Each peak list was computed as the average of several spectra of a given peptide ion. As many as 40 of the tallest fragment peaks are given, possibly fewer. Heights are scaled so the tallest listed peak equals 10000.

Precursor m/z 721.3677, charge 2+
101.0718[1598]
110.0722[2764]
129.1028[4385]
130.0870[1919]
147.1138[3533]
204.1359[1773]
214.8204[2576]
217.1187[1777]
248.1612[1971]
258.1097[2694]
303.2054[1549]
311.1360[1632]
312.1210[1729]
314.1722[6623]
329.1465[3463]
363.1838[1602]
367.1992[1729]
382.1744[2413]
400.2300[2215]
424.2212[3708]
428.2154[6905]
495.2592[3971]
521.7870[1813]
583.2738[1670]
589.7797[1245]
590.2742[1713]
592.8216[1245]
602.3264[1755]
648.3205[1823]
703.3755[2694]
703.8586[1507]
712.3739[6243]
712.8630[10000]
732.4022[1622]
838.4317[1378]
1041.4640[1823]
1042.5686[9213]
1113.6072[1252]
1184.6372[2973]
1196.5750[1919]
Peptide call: QEAAPAAASAPAAGV(diox)K [90%]
Modified residues: dioxidation on V15; Theoretical neutral mass: 1440.7209 Da; Intensity explained: 58%; Residues the ladder does not order: Q1-E2, P5-A8, S9-V15
Peak identities:
101.0718[1598] [a1]
110.0722[2764] [n/a]
129.1028[4385] [y1-H2O]
130.0870[1919] [y1-NH3]
147.1138[3533] [y1]
204.1359[1773] [n/a]
214.8204[2576] [n/a]
217.1187[1777] [n/a]
248.1612[1971] [n/a]
258.1097[2694] [b2]
303.2054[1549] [n/a]
311.1360[1632] [b3-H2O]
312.1210[1729] [b3-NH3]
314.1722[6623] [n/a]
329.1465[3463] [b3]
363.1838[1602] [n/a]
367.1992[1729] [n/a]
382.1744[2413] [b4-H2O]
400.2300[2215] [n/a]
424.2212[3708] [n/a]
428.2154[6905] [internal PAAGV(diox)]
495.2592[3971] [n/a]
521.7870[1813] [y12++]
583.2738[1670] [n/a]
589.7797[1245] [n/a]
590.2742[1713] [n/a]
592.8216[1245] [y14++]
602.3264[1755] [n/a]
648.3205[1823] [y15-H2O++]
703.3755[2694] [n/a]
703.8586[1507] [n/a]
712.3739[6243] [precursor-H2O++]
712.8630[10000] [precursor-NH3++]
732.4022[1622] [y8]
838.4317[1378] [n/a]
1041.4640[1823] [n/a]
1042.5686[9213] [y12]
1113.6072[1252] [y13]
1184.6372[2973] [y14]
1196.5750[1919] [n/a]

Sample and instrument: The analysed material came from Escherichia coli. Fragmentation technique: HCD.